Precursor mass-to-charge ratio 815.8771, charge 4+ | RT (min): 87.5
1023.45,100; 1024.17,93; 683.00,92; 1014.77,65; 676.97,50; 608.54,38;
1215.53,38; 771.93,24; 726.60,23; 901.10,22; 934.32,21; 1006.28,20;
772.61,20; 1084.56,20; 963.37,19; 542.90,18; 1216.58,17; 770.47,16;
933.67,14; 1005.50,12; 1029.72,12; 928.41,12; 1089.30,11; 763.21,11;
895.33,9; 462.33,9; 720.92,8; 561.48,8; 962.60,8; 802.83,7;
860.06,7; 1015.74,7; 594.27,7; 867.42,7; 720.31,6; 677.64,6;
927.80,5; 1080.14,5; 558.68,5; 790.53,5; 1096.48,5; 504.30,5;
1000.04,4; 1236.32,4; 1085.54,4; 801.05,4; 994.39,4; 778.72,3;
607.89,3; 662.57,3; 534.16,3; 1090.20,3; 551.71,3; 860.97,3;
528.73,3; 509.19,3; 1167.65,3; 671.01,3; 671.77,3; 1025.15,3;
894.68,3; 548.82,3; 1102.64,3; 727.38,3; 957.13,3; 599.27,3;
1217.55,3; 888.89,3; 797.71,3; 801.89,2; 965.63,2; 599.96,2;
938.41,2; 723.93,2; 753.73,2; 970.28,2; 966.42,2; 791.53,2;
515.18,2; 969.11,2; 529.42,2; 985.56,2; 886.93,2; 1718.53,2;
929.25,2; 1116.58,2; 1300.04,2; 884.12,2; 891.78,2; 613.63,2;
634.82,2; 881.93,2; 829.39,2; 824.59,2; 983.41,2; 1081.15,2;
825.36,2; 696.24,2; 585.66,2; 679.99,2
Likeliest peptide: DELFNYYLMGNQDDASVVQMGLSNGNSFK[+4.0251] (0.25)
Precursor neutral mass: 3259.479 Da
Peak identities:
763.21: y15-H2O^2 or y15-NH3^2
771.93: y15^2
860.06: b14^2
895.33: b15^2
928.41: b7-NH3
929.25: b7-NH3 13C
1167.65: b20^2

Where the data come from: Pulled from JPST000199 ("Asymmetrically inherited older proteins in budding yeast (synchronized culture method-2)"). Organism of origin: Saccharomyces cerevisiae. The sample: run type: fraction series; material: daughter cells; time: one synchronized cell cycle from virgin G1 cells; fraction: 3. Enzyme used for proteolysis: trypsin. Run on LTQ Orbitrap. Fragment tolerance: 0.5 m/z.